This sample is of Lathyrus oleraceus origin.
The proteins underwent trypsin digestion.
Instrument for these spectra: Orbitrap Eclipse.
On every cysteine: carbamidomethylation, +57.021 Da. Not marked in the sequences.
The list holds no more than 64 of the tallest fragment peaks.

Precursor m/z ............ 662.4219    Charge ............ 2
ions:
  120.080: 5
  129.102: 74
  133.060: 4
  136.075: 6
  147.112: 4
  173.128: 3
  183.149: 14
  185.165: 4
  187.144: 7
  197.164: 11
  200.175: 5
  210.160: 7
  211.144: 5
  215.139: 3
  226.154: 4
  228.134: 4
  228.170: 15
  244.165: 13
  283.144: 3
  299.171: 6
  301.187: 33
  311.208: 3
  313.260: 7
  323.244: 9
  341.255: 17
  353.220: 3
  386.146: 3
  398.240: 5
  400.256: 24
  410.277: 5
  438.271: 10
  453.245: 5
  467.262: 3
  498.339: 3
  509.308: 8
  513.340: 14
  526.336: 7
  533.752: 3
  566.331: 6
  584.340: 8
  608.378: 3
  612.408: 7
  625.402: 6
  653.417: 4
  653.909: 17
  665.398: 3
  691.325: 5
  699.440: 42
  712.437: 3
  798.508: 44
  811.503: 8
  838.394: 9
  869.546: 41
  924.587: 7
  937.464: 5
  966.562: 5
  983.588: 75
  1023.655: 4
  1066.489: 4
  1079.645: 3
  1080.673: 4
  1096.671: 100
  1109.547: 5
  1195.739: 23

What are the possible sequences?
KVINAVSVIVGPK
How sure: firm

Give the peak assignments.
1096.67: y11, 983.59: y10, 129.10: y1-H2O, 798.51: y8, 699.44: y7, 869.55: y9, 301.19: y3, 400.26: y4, 1195.74: y12, 341.26: b3, 653.91: prec-NH3²⁺, 228.17: b2, 513.34: y5, 244.17: y2, 438.27: b4-NH3, 323.24: b3-H2O, 811.50: b8, 509.31: b5-NH3, 526.34: b5, 210.16: b2-H2O, 924.59: b9, 612.41: y6, 313.26: a3, 625.40: b6, 299.17: int(INA), 211.14: b2-NH3, 200.18: a2, 966.56: y10-NH3, 398.24: int(VINA), 228.13: int(IN), 147.11: y1, 1080.67: b11, 1023.66: b10, 653.42: prec-H2O²⁺, 226.15: y2-H2O, 498.34: a5, 608.38: b6-NH3, 712.44: b7, 1079.65: y11-NH3

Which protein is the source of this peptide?
UOS1 (Q8S4X1, Pisum sativum), residues 214 to 226; number of other genes with the same peptide: 1.

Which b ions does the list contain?
b2, b3, b5, b6, b7, b8, b9, b10 and b11.

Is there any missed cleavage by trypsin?
1 in total, after K1.